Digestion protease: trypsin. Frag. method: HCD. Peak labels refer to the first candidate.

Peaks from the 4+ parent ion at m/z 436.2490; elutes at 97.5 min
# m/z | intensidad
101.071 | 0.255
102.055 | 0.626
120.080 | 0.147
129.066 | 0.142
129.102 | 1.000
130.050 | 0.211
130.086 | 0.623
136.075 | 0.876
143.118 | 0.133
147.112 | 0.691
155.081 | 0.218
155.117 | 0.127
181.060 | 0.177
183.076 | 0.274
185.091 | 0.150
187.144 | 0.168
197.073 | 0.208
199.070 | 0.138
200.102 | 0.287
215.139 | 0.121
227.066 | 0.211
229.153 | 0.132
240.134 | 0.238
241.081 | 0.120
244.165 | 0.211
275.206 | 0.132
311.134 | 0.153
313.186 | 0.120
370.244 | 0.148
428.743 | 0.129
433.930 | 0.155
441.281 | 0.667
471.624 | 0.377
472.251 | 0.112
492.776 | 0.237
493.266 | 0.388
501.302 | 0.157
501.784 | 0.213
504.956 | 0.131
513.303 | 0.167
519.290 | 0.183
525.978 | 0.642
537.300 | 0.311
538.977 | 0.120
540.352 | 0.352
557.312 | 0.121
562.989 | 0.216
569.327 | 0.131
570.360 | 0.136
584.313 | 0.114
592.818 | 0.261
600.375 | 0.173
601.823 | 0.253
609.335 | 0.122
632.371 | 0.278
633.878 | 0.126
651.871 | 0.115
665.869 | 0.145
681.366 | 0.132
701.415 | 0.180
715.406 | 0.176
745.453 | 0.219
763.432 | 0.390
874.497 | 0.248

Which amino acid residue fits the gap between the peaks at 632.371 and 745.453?
The residue matching the gap of 113.082 is leucine or isoleucine (L/I), residue mass 113.084.

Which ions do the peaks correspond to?
y(1) +K: 147.112
y(4) +RTD: 519.290
y(5) +L: 632.371
y(6) +I: 745.453
y(7) +E: 874.497
y(8)++ +Q: 501.784
y(9)++ +A: 537.300
y(10)++ +E: 601.823
b(3) +KQI: 370.244
b(4) +A: 441.281
b(5) +V: 540.352
y(1)-H2O: 129.102
y(1)-NH3: 130.086
y(7)-H2O++: 428.743
y(8)-H2O++: 492.776
y(8)-NH3++: 493.266
y(10)-H2O++: 592.818
b(2)-NH3: 240.134
b(2)-H2O++: 120.080
int QIA: 313.186
imm(Q): 101.071
imm(E): 102.055

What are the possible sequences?
KQIAVEAQEILRTDK
Est. probability: 99%
Could also be: n/a

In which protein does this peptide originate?
Flotillin-2 (FLOT2, Q14254), residues 266 to 280.

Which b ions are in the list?
b3, b4 and b5.

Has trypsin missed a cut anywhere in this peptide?
Yes, 2: after K1 and R12.

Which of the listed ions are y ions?
y1, y4, y5, y6, y7, y8, y9 and y10.